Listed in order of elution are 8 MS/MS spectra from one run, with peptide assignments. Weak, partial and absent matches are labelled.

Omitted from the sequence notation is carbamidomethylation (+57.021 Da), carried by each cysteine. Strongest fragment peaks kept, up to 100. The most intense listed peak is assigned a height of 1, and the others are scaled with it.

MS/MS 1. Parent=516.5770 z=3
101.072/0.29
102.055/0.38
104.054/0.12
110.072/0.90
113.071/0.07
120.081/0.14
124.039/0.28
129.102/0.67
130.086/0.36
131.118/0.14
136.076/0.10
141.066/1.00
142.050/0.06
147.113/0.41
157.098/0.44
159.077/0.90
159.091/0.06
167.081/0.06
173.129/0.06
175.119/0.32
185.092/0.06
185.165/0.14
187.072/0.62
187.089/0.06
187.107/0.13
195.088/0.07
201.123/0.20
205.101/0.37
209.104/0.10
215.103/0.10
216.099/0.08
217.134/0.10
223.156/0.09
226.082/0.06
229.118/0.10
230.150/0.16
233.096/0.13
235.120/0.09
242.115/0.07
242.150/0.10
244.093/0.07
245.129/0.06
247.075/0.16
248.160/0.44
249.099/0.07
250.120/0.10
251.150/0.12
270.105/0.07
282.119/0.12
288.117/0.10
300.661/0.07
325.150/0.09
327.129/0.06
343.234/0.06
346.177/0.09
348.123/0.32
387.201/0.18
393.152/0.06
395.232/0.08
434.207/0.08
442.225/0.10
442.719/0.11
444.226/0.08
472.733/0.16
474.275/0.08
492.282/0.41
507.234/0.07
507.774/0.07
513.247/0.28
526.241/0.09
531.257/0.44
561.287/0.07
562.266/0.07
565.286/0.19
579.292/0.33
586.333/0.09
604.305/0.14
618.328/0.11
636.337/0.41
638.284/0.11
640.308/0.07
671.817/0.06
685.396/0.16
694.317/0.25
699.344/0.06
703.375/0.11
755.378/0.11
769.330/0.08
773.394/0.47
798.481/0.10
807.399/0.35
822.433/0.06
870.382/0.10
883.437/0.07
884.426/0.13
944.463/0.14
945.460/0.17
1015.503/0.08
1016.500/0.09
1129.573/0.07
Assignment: GETMDLQHGSPFTK (99%)
Modified residues: none | Elemental formula: C66H102N18O23S | Precursor error: +0.4 ppm | Bonds covered: 10 of 13 | Residues the ladder does not order: G1-E2, L6-Q7, G9-S10
Annotation: {"immonium Q": 101.072, "immonium E": 102.055, "immonium M": 104.054, "immonium H": 110.072, "immonium F": 120.081, "y1-H2O": 129.102, "y1-NH3": 130.086, "y1": 147.113, "a2": 159.077, "b2": 187.072, "y2-H2O": 230.150, "GSP internal": 242.115, "y2": 248.160, "b3-H2O": 270.105, "HGS internal": 282.119, "b3": 288.117, "PFT internal": 346.177, "TMD internal": 348.123, "y7 2+": 387.201, "y3": 395.232, "y8-H2O 2+": 442.225, "y8-NH3 2+": 442.719, "y4-H2O": 474.275, "y4": 492.282, "y9 2+": 507.774, "y10 2+": 565.286, "y6-H2O": 618.328, "y6": 636.337, "y7-H2O": 755.378, "y7": 773.394, "y8-H2O": 883.437, "y8-NH3": 884.426, "y10": 1129.573}

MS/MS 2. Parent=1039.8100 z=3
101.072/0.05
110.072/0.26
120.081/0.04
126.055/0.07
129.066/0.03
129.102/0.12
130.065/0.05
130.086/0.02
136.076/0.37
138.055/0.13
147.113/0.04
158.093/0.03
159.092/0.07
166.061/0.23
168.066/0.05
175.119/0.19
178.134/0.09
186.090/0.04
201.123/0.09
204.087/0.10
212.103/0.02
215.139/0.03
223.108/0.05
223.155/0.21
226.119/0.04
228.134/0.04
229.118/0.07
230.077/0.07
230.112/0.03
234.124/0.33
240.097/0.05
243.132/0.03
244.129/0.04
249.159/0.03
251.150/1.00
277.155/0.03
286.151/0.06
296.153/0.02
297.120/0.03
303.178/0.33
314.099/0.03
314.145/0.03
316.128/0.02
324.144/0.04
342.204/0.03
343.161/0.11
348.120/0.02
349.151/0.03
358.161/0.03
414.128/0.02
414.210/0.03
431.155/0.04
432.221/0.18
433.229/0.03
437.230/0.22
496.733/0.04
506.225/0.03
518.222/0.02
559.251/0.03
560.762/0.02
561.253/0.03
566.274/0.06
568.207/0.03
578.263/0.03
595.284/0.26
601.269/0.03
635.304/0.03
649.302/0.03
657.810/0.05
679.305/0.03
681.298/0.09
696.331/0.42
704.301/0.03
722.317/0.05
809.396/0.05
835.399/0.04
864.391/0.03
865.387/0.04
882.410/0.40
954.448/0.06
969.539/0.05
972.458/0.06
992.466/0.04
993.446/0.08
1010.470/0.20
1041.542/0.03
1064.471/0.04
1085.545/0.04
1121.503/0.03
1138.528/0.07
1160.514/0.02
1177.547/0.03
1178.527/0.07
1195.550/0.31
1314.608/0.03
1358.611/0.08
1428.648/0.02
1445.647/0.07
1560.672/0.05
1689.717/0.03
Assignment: LHWEDKYLNDLEDSYGQQWTYEQR at M+1 (90%)
Modified residues: none | Elemental formula: C140H194N36O46 | Bonds covered: 21 of 23 | Residues the ladder does not order: L1-H2, N9-D10
Annotation: {"immonium Q": 101.072, "immonium H": 110.072, "immonium Y": 136.076, "y1-NH3": 158.093, "immonium W": 159.092, "y1": 175.119, "DL-CO internal": 201.123, "a2": 223.155, "LN internal": 228.134, "DL internal": 229.118, "ND internal": 230.077, "DK internal": 244.129, "YL-CO internal": 249.159, "b2": 251.150, "YL internal": 277.155, "y2-NH3": 286.151, "HW-CO internal": 296.153, "y2": 303.178, "GQQ internal": 314.145, "WE internal": 316.128, "HW internal": 324.144, "LND internal": 343.161, "YGQ internal": 349.151, "DLE internal": 358.161, "y3-H2O": 414.210, "WED internal": 431.155, "y3": 432.221, "b3": 437.230, "y7-H2O 2+": 496.733, "YLND internal": 506.225, "WEDK internal": 559.251, "y8-H2O 2+": 560.762, "y8-NH3 2+": 561.253, "b4": 566.274, "y4-NH3": 578.263, "y4": 595.284, "b10-NH3 2+": 649.302, "b10 2+": 657.810, "y5-NH3": 679.305, "b5": 681.298, "y5": 696.331, "b6": 809.396, "y6-NH3": 865.387, "y6": 882.410, "b7-H2O": 954.448, "b7": 972.458, "y7-H2O": 992.466, "y7-NH3": 993.446, "y7": 1010.470, "y17-NH3 2+": 1064.471, "b8": 1085.545, "y8-NH3": 1121.503, "y8": 1138.528, "y9-H2O": 1177.547, "y9-NH3": 1178.527, "y9": 1195.550, "b10": 1314.608, "y10": 1358.611, "y11": 1445.647, "y12": 1560.672, "y13": 1689.717}

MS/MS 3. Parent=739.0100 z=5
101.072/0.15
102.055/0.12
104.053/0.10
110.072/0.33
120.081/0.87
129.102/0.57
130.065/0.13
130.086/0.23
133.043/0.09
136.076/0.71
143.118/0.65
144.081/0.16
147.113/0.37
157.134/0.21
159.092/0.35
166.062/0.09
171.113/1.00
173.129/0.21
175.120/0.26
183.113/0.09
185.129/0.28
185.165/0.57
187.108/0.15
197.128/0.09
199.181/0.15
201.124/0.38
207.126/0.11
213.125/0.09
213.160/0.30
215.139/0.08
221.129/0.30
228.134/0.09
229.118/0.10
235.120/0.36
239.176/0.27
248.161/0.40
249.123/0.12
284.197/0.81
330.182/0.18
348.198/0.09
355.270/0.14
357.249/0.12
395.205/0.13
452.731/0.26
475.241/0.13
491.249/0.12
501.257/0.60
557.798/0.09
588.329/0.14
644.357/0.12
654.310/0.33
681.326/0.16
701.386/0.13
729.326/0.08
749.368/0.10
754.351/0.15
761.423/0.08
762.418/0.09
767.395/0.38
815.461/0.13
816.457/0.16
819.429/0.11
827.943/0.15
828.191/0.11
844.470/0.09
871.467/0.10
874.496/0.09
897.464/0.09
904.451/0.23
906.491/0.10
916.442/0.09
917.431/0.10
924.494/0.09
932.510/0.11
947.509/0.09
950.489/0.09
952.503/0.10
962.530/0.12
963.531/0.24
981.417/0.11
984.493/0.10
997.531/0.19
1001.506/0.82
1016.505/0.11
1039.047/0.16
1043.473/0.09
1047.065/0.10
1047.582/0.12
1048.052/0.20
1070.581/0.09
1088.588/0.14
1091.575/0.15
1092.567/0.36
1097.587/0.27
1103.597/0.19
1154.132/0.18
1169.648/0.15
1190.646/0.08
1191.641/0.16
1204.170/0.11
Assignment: VALVTFNSAAHNKPSLIRDLLDTVLPHLYNETK at M+1 (85%); or another sequence or form (15%)
Modified residues: none | Elemental formula: C167H269N45O49 | Bonds covered: 10 of 32 | Residues the ladder does not order: V1-A2, V4-V24, N30-E31
Annotation: {"immonium E": 102.055, "immonium H": 110.072, "immonium F": 120.081, "y1-H2O": 129.102, "y1-NH3": 130.086, "immonium Y": 136.076, "a2": 143.118, "y1": 147.113, "b2": 171.113, "y2": 248.161, "b3": 284.197, "y7 2+": 452.731, "y4": 491.249, "y8 2+": 501.257, "y9 2+": 557.798, "y5": 654.310, "PHLYNE internal": 754.351, "y6": 767.395, "y7": 904.451, "y8": 1001.506}

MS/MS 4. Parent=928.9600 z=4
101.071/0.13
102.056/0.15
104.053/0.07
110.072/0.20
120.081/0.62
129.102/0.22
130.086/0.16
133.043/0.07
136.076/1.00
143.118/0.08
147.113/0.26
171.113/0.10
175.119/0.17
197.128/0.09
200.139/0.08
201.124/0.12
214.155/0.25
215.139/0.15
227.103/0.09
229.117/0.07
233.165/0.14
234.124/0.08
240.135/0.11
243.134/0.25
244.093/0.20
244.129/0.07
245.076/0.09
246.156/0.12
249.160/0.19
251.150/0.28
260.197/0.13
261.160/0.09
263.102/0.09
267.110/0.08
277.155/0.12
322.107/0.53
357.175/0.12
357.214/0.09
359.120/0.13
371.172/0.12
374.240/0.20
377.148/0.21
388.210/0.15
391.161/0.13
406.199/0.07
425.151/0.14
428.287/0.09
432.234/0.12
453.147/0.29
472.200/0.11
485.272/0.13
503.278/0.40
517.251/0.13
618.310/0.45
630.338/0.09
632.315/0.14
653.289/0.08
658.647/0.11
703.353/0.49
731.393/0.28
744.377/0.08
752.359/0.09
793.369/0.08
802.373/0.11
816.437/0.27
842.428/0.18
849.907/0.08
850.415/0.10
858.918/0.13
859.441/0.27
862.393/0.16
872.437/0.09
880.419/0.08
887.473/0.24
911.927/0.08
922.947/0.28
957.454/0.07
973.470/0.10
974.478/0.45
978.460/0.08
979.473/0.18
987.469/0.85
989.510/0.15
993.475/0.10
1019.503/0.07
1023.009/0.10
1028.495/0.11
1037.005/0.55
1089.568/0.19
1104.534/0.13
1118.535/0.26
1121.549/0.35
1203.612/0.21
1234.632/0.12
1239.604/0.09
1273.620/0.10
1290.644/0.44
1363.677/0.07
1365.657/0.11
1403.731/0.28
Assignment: IHHELNQFCSVHTLQEVYIELFDQIDENLK at M+1 (90%)
Modified residues: only the fixed ones | Elemental formula: C166H251N43O52S | Bonds covered: 23 of 29 | Residues the ladder does not order: I1-H2, C9-T13, D23-Q24
Annotation: {"immonium Q": 101.071, "immonium E": 102.056, "immonium H": 110.072, "immonium F": 120.081, "y1-H2O": 129.102, "y1-NH3": 130.086, "immonium C(cam)": 133.043, "immonium Y": 136.076, "y1": 147.113, "TL-H2O internal": 197.128, "EV-CO internal": 201.124, "TL internal": 215.139, "EV internal": 229.117, "LF-CO internal": 233.165, "EL internal": 243.134, "DQ internal": 244.093, "DE internal": 245.076, "YI-CO internal": 249.160, "b2": 251.150, "y2": 260.197, "LF internal": 261.160, "FD internal": 263.102, "HE internal": 267.110, "YI internal": 277.155, "ELN internal": 357.175, "y3-NH3": 357.214, "DEN internal": 359.120, "y3": 374.240, "b3": 388.210, "FDQ internal": 391.161, "YIE internal": 406.199, "DQID internal": 472.200, "y4-H2O": 485.272, "y4": 503.278, "b4": 517.251, "y5": 618.310, "b5": 630.338, "b16 3+": 658.647, "y6": 731.393, "b6": 744.377, "b13-H2O 2+": 793.369, "b13 2+": 802.373, "y7-NH3": 842.428, "b14-H2O 2+": 849.907, "b14-H2O 2+ isotope": 850.415, "b14 2+": 858.918, "b7": 872.437, "b15 2+": 922.947, "y8-NH3": 957.454, "y8": 974.478, "b16-H2O 2+": 978.460, "b16 2+": 987.469, "b8": 1019.503, "b17-NH3 2+": 1028.495, "b17 2+": 1037.005, "b18 2+": 1118.535, "y9": 1121.549, "y10": 1234.632, "b20 2+": 1239.604, "y11": 1363.677}

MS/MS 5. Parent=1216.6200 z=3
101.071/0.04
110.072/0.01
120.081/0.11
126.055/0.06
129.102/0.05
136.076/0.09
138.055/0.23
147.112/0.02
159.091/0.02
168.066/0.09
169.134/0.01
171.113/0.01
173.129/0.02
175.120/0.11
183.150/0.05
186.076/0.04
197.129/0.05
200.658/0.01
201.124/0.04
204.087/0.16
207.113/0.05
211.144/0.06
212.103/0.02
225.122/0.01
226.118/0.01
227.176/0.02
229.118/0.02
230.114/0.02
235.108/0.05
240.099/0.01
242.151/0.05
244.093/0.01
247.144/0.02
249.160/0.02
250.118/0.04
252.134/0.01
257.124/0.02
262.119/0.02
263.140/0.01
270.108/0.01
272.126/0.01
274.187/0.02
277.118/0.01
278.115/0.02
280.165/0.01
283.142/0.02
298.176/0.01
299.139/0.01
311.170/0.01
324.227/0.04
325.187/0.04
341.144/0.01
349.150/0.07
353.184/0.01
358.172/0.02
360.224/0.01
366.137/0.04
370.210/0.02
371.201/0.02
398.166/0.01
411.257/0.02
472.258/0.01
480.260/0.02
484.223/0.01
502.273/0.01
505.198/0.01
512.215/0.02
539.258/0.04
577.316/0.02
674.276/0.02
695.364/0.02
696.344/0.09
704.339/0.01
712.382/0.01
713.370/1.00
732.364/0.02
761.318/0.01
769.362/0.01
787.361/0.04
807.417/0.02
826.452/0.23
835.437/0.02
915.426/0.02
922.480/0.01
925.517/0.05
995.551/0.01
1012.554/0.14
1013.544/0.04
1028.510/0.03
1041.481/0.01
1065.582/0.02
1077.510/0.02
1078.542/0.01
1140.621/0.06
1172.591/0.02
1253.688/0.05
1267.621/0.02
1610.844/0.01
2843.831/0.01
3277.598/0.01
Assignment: SFNYPLLSSPGDQFEIQLTQQLQSVIPNNNVR at M+1 (60%); or SFNYPLLSSPGDQFEIQ(+0.98)LTQQLQSVIPNNNVR (15%); or SFNYPLLSSPGDQ(+0.98)FEIQLTQQLQSVIPNNNVR (10%); or another sequence or form (15%)
Annotation (first sequence): {"immonium Q": 101.071, "immonium F": 120.081, "immonium Y": 136.076, "LS-CO internal": 173.129, "y1": 175.120, "PL-CO internal": 183.150, "LS internal": 201.124, "a2": 207.113, "PL internal": 211.144, "PN internal": 212.103, "LL internal": 227.176, "TQ internal": 230.114, "b2": 235.108, "IQ internal": 242.151, "DQ internal": 244.093, "NY-CO internal": 250.118, "QQ internal": 257.124, "FN internal": 262.119, "PGD internal": 270.108, "SSP internal": 272.126, "y2": 274.187, "FE internal": 277.118, "NY internal": 278.115, "PLL internal": 324.227, "IPN internal": 325.187, "b3": 349.150, "TQQ internal": 358.172, "QQL internal": 370.210, "y3-NH3": 371.201, "PGDQ internal": 398.166, "a4": 484.223, "y4": 502.273, "b4": 512.215, "PNNNV internal": 539.258, "PGDQFE internal": 674.276, "y6-NH3": 696.344, "b6-H2O": 704.339, "y6": 713.370, "y7": 826.452, "b7": 835.437, "y8": 925.517, "y9": 1012.554, "y10": 1140.621, "y11": 1253.688, "y14": 1610.844}

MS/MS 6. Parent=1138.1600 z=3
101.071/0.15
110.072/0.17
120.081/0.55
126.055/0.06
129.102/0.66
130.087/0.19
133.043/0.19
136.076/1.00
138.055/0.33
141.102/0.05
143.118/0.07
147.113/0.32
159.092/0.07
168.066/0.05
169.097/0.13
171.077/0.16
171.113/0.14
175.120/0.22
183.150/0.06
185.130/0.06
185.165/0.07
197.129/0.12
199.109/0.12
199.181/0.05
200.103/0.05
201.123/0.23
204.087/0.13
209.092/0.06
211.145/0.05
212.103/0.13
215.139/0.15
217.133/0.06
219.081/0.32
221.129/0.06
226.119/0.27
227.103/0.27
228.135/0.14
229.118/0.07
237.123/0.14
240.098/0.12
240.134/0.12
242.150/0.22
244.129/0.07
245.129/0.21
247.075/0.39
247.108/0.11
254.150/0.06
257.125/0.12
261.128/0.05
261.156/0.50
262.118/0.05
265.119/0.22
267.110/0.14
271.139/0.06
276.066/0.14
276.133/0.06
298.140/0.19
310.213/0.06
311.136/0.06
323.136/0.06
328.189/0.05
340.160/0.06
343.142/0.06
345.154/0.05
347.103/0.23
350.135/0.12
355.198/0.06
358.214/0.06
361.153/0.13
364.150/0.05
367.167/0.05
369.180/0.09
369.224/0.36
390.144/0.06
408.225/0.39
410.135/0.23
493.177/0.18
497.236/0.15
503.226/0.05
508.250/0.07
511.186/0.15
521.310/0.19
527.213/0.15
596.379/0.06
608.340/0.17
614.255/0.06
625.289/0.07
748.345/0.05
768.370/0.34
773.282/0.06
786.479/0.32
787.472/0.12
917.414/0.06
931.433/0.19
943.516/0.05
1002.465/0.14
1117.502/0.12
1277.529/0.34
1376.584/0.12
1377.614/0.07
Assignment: DMYTFDSSPEAAQQTYSLVCDAYCSLFNK at M+1 (90%)
Modified residues: only the fixed ones | Elemental formula: C148H215N35O52S3 | Bonds covered: 16 of 28 | Residues the ladder does not order: D1-M2, S7-L18
Annotation: {"immonium Q": 101.071, "immonium F": 120.081, "y1-H2O": 129.102, "y1-NH3": 130.087, "immonium C(cam)": 133.043, "immonium Y": 136.076, "y1": 147.113, "a2": 219.081, "y2-NH3": 244.129, "b2": 247.075, "y2": 261.156, "AAQ internal": 271.139, "PEA internal": 298.140, "CSL-H2O internal": 343.142, "CDA internal": 347.103, "FDS internal": 350.135, "CSL internal": 361.153, "TFD internal": 364.150, "y3": 408.225, "b3": 410.135, "b4-H2O": 493.177, "PEAAQ internal": 497.236, "b4": 511.186, "y4": 521.310, "YTFD internal": 527.213, "y5": 608.340, "y6": 768.370, "b6": 773.282, "y7": 931.433, "y8": 1002.465, "y9": 1117.502, "y10": 1277.529, "y11": 1376.584, "y24 2+": 1377.614}

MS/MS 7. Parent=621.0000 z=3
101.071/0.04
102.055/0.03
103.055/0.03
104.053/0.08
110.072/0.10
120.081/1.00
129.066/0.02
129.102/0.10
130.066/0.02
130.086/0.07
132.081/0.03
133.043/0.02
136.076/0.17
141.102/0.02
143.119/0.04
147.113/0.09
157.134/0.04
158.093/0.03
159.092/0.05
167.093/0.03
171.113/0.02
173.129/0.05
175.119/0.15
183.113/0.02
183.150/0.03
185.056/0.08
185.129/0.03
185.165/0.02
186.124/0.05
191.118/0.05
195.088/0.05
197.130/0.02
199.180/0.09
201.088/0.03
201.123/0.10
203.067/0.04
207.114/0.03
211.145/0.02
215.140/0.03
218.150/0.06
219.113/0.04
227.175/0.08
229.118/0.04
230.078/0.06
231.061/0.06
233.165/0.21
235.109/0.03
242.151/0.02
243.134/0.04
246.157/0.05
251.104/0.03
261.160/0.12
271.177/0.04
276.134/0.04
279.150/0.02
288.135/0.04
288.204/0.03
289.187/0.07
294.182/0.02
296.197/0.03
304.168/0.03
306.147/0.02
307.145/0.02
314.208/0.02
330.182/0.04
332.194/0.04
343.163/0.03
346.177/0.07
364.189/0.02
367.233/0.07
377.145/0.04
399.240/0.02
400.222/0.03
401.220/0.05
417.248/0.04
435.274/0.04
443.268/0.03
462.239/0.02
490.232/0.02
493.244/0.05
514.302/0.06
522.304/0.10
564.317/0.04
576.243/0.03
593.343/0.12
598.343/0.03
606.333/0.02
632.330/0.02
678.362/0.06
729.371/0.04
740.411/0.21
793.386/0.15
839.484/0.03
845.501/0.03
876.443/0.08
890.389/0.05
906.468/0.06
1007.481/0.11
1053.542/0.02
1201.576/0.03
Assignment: FLYSILAFIDNFQAAK (99%)
Modified residues: none | Elemental formula: C91H133N19O23 | Precursor error: -2.1 ppm | Bonds covered: 10 of 15 | Residues the ladder does not order: F1-L2, Y3-A7
Annotation: {"immonium Q": 101.071, "immonium F": 120.081, "y1-H2O": 129.102, "y1-NH3": 130.086, "immonium Y": 136.076, "y1": 147.113, "y2-NH3": 201.123, "y2": 218.150, "a2": 233.165, "b2": 261.160, "y3-H2O": 271.177, "y3": 289.187, "SIL-H2O internal": 296.197, "SIL internal": 314.208, "IDN internal": 343.163, "LYS-H2O internal": 346.177, "LYS internal": 364.189, "DNF internal": 377.145, "y4-NH3": 400.222, "y4": 417.248, "FIDN internal": 490.232, "b4-H2O": 493.244, "y5": 564.317, "b5-H2O": 606.333, "y6": 678.362, "y7": 793.386, "y8": 906.468, "y9": 1053.542}

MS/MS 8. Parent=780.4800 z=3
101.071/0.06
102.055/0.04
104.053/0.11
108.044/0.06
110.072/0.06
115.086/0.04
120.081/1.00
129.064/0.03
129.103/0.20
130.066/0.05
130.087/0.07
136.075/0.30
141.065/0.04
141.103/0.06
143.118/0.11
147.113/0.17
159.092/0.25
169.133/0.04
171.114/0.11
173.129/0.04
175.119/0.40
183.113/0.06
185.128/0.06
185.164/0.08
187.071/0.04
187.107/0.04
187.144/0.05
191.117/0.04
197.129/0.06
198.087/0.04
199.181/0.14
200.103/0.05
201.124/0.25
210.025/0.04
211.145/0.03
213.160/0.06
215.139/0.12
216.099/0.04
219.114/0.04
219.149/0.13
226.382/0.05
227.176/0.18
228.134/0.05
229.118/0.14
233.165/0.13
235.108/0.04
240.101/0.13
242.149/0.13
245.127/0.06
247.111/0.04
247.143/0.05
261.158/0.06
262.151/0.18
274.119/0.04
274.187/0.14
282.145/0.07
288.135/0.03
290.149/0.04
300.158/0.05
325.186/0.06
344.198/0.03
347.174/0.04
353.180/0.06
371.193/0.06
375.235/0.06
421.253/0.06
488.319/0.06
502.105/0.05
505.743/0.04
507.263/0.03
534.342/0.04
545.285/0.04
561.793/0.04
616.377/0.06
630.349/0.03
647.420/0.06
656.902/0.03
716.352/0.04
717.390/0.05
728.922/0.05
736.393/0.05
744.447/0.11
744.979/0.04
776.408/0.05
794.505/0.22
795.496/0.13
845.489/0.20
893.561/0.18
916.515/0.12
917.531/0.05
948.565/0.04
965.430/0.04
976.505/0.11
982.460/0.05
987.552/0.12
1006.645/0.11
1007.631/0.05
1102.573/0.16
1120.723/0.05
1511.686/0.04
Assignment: FIM(+15.99)VTSVISLILLVFIIFVR (99%)
Modified residues: oxidation on M3 | Elemental formula: C116H191N23O25S | Precursor error: +3.4 ppm | Bonds covered: 10 of 19 | Residues the ladder does not order: F1-I2, M3-V4, T5-L12
Annotation: {"immonium M": 104.053, "immonium F": 120.081, "y1": 175.119, "a2": 233.165, "b2": 261.158, "y2": 274.187, "b3-CH4SO": 344.198, "y3": 421.253, "b4": 507.263, "y4": 534.342, "y5": 647.420, "b7-H2O": 776.408, "y6": 794.505, "y7": 893.561, "b9-H2O": 976.505, "y8": 1006.645}

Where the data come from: Sample: Homo sapiens. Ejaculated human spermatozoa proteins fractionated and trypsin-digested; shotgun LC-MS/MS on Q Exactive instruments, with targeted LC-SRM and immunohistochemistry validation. Experimental condition: material: ejaculated spermatozoa. The proteins had been digested by trypsin. Method used for fragmentation: HCD.